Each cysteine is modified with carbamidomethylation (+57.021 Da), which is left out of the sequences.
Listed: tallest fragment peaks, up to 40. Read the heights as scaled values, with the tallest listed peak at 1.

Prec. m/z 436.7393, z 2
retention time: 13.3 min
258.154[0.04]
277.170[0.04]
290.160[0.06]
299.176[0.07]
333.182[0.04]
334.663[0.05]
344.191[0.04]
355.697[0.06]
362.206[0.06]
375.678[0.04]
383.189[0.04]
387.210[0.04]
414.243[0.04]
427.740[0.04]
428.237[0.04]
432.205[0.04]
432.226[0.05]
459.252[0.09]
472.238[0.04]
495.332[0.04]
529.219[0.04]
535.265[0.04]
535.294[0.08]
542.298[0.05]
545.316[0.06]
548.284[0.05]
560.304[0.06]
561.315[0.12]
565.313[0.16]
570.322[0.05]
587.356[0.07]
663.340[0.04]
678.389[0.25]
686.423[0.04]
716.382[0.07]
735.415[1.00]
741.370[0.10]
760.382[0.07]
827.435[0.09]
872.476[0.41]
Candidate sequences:
1. HGIQVYR	high
Chemical formula: C39H61N13O10
Monoisotopic mass: 871.4664 Da
Share of listed intensity explained: 55%
Cleavages seen: 4 of 6
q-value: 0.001
Source protein: ATP phosphoribosyltransferase (hisG, Q579Q6)
Position in protein: 150-156
Neutral mass: 871.464 Da
Order not shown by the fragments: Q4-V5, Y6-R7
Annotated peaks: 565.313 y4 | 678.389 y5 | 735.415 y6 | 535.294 b5 | 548.284 y4-NH3 | 290.160 b3-H2O | 427.740 prec-H2O++ | 872.476 prec | 428.237 prec-H2O++ iso1

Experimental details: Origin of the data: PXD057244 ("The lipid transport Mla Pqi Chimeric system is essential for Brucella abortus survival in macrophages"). This sample is of Brucella abortus origin. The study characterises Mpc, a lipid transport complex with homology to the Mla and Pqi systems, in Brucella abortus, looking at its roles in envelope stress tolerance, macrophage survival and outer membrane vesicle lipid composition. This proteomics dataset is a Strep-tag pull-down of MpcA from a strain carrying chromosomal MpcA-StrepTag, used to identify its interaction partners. Enzyme used for proteolysis: trypsin. Instrument for these spectra: timsTOF Pro.